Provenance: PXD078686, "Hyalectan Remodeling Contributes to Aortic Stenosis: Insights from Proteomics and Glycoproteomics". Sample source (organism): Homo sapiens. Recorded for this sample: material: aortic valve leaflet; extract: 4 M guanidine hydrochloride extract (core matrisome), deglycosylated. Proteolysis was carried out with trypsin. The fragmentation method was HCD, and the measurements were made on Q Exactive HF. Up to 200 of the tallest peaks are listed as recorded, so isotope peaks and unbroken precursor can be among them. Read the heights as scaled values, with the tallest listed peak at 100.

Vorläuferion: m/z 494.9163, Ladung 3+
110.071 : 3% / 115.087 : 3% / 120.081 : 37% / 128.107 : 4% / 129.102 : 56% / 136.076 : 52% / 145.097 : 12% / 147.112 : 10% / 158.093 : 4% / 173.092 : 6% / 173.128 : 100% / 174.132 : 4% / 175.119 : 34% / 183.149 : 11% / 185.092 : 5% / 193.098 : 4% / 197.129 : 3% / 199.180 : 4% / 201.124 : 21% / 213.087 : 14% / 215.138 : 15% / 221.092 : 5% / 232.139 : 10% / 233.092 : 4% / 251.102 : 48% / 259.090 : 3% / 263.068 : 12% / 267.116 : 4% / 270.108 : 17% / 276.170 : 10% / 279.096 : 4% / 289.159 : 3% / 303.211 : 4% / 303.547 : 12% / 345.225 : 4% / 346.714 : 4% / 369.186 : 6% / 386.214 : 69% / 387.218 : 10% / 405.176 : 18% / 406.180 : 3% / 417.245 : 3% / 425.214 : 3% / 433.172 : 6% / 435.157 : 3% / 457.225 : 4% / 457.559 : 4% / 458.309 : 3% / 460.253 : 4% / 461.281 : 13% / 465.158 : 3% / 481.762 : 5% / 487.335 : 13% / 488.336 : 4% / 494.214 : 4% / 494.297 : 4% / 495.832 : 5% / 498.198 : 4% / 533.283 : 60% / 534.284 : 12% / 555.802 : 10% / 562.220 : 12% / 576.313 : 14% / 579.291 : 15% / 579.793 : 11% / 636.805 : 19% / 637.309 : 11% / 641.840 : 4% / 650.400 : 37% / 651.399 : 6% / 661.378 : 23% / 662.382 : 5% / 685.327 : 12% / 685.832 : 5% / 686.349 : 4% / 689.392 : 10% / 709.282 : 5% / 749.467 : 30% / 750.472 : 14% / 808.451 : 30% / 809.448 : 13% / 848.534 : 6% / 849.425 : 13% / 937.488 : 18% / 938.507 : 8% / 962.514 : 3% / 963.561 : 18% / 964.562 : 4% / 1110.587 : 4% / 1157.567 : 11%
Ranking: {"LPDGYEFKFPNR": 0.99}
Modified residues: none | Elemental formula: C70H99N17O19 | Monoisotopic mass: 1481.7303 Da | Mass error: -2.2 ppm | Bond coverage: 10 of 11 | Protein match: Galectin-1 (LGALS1, P09382) | Position in protein: 101-112 | Species: Homo sapiens | Residues the ladder does not order: G4-Y5
Annotated peaks:
y1 +R 175.119
y2 +N 289.159
y3 +P 386.214
y4 +F 533.283
y5 +K 661.378
y6 +F 808.451
y7 +E 937.488
y9 +GY 1157.567
y9^2 579.291
y10^2 +D 636.805
y11^2 +P 685.327
y11^3 457.225
y1-NH3 158.093
y3-NH3 369.186
a2 183.149
int PDG 270.108
int PDGY 433.172
int DGYE 465.158
int PDGYEF 709.282
imm. F 120.081
imm. Y 136.076
y3+i 387.218
y11^3+i 457.559
y4+i 534.284
y9^2+i 579.793
y10^2+i 637.309
y5+i 662.382
y11^2+i 685.832
y6+i 809.448
Probable second peptide in the scan: TVTAM[Oxidation]DVVYALKR (3+, m/z 494.94): b2 201.124, y2 303.211, y4 487.335, y5 650.400, y6 749.467, y7 848.534, y8 963.561